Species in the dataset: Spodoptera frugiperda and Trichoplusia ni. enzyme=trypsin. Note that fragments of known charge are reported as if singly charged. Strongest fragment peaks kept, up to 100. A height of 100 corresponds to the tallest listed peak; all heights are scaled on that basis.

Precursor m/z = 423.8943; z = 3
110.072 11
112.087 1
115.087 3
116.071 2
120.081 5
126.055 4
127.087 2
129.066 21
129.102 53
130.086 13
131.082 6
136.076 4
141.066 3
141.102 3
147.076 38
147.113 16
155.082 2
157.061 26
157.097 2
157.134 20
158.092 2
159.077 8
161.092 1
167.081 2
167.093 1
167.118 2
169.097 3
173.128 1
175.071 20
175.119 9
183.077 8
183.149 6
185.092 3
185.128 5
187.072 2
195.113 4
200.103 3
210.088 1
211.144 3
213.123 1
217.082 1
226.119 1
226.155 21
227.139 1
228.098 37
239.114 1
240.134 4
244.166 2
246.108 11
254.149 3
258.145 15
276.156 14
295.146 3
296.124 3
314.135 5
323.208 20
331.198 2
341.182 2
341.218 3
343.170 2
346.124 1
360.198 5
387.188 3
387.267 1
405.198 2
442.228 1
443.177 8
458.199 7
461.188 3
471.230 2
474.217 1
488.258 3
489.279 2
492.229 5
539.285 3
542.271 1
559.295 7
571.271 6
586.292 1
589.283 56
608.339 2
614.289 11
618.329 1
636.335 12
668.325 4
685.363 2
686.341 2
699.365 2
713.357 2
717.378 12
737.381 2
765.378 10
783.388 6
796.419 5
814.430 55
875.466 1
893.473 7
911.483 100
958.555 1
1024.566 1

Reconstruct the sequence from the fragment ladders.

The precursor ion at m/z 423.8943 carries charge 3+, so its neutral mass is 1268.661 Da.

Beginning at water plus a proton (19.018), read the y ions from the C-terminus:
y1 147.113: +128.095 = K
y2 276.156: +129.043 = E
y3 405.198: +129.042 = E
y4 492.229: +87.031 = S
y5 589.283: +97.054 = P
y6 717.378: +128.095 = K
y7 814.430: +97.052 = P
y8 911.483: +97.053 = P
y9 1024.566: +113.083 = L/I
Remaining mass between the last y ion and MH+: 245.10 = a gap, perhaps M + N

b series | from N-terminus | start H+ (1.007):
b2 175.071: +174.064 = a mass that would fit S + S
b3 246.108: +71.037 = A

Partial sequence: [174.064]ALPPKPSEEK. L is written for L/I.

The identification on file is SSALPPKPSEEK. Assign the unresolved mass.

174.064 Da is SS, whose residues add up to 174.064.
Its calculated mass is 1268.661 Da, and the precursor gives 1268.661.

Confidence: 99%
Fragment annotation: {"129.102": "y1-H2O", "130.086": "y1-NH3", "131.082": "int. SA-CO", "141.066": "int. SA-H2O", "147.076": "a2", "147.113": "y1", "157.061": "b2-H2O", "157.097": "int. PS-CO", "157.134": "int. AL-CO", "159.077": "int. SA", "167.081": "int. PS-H2O", "167.118": "int. PP-CO", "175.071": "b2", "183.149": "int. LP-CO", "185.092": "int. PS", "185.128": "int. AL", "195.113": "int. PP", "211.144": "int. LP", "217.082": "int. SE", "226.155": "int. PK", "228.098": "b3-H2O", "246.108": "b3", "258.145": "y2-H2O", "276.156": "y2", "295.146": "y5++", "296.124": "int. PSE-H2O", "314.135": "int. PSE", "323.208": "int. PPK", "341.182": "b4-H2O", "346.124": "int. SEE", "387.188": "y3-H2O", "405.198": "y3", "442.228": "int. KPSE", "443.177": "int. PSEE", "474.217": "y4-H2O", "492.229": "y4", "539.285": "int. PKPSE", "571.271": "y5-H2O", "589.283": "y5", "636.335": "int. PPKPSE", "668.325": "int. PKPSEE", "699.365": "y6-H2O", "717.378": "y6", "796.419": "y7-H2O", "814.430": "y7", "893.473": "y8-H2O", "911.483": "y8", "1024.566": "y9"}